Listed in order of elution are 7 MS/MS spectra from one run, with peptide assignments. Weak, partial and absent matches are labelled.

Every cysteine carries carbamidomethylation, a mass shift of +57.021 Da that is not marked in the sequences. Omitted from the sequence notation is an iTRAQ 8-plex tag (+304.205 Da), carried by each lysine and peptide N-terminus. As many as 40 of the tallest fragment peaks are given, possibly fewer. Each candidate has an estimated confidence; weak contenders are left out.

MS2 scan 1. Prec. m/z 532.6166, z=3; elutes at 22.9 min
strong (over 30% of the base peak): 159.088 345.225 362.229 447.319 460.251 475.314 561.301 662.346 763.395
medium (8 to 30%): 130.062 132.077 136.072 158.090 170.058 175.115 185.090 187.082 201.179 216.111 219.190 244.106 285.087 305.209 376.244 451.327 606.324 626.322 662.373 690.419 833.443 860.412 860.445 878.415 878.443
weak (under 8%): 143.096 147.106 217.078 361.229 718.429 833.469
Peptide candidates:
  GLGWDTTTDGLR (prob. 99%)
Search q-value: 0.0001
Assignments:
- 345.225: y3
- 460.251: y4
- 561.301: y5
- 662.346: y6
- 763.395: y7
- 878.415: y8
- 362.229: b1
- 475.314: b2
- 718.429: b4
- 833.443: b5
- 158.090: y1-NH3
- 860.412: y8-H2O
- 447.319: a2
- 690.419: a4
- 216.111: internal GW-CO
- 244.106: internal GW

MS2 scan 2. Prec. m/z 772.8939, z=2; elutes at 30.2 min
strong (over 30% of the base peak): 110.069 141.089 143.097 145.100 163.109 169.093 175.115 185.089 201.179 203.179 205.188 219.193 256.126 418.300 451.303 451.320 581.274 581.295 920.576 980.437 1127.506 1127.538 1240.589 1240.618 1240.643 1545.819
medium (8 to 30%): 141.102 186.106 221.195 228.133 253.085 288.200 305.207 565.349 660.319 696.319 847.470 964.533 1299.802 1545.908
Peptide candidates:
  LFFHDCFVR (prob. 98%)
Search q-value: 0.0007
Assignments:
- 581.295: y4
- 696.319: y5
- 980.437: y7
- 1127.506: y8
- 418.300: b1
- 964.533: b5
- 110.069: immonium H

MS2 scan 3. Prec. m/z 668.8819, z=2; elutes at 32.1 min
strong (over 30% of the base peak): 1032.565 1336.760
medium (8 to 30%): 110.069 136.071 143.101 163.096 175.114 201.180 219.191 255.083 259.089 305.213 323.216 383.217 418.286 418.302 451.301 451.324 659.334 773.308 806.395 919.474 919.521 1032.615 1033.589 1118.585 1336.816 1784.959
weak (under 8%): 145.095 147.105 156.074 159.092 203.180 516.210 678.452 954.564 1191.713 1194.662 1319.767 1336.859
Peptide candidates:
  LLFFEHAR (prob. 99%)
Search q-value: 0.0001
Assignments:
- 383.217: y3
- 659.334: y5
- 806.395: y6
- 919.474: y7
- 418.302: b1
- 678.452: b3
- 954.564: b5
- 110.069: immonium H
- 305.213: whole tag

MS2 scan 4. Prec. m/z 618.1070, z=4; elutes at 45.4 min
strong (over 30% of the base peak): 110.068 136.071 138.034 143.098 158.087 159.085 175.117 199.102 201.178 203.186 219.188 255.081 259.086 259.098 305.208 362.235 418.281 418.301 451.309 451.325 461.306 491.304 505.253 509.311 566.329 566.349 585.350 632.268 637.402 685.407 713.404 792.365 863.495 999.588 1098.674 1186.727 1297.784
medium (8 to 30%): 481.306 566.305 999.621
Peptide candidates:
  ARPLQEVAQLIGDHWK (prob. 90%)
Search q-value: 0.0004
Assignments:
- 451.325: y1
- 637.402: y2
- 999.588: b6
- 1098.674: b7
- 585.350: b8²⁺
- 1297.784: b9
- 491.304: b6-H2O²⁺

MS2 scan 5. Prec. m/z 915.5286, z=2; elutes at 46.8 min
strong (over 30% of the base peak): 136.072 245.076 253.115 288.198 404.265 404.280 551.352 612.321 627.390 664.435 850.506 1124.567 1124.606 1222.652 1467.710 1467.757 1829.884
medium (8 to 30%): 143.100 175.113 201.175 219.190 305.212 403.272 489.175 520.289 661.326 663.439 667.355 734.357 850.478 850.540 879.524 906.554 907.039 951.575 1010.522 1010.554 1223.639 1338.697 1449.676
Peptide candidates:
  TNFIVNPLPIELR (prob. 90%)
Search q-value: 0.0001
Assignments:
- 288.198: y2
- 627.390: y5
- 951.575: y8
- 879.524: b5
- 906.554: p-H2O²⁺
- 907.039: p-NH3²⁺
- 305.212: whole tag

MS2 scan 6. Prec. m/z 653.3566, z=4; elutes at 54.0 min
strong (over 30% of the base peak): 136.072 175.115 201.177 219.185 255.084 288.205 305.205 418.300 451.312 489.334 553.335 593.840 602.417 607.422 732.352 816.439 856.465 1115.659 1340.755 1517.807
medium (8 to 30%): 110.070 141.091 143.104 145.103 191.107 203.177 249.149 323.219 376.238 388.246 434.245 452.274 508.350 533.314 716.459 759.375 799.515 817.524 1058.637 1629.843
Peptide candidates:
  IAINTYIYELFNEDKR (prob. 90%)
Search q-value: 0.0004
Assignments:
- 607.422: y2
- 1517.807: y9
- 418.300: b1
- 489.334: b2
- 602.417: b3
- 716.459: b4
- 817.524: b5

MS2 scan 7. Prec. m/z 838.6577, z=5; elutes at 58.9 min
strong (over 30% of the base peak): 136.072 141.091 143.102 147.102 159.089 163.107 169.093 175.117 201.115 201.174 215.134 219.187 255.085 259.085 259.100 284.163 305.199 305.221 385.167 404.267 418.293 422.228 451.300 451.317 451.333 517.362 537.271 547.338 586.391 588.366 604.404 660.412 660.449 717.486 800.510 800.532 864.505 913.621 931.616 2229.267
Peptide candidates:
  VISLTIITDDSLSGQIPPAVGDLPYLQTLEFHK (prob. 60%)
Assignments:
- 451.317: y1
- 588.366: y2
- 864.505: y4
- 517.362: b2
- 604.404: b3
- 717.486: b4
- 931.616: b6
- 586.391: b3-H2O
- 800.510: b5-H2O
- 537.271: internal PPAVGD

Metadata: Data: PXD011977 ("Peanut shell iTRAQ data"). Sample from Arachis hypogaea. Sample conditions: run type: fraction series; material: shell; extract: high-pH reversed-phase peptide fraction; itraq channels: mixed treatment conditions. The peptides come from proteins digested with trypsin. Instrument: TripleTOF 5600.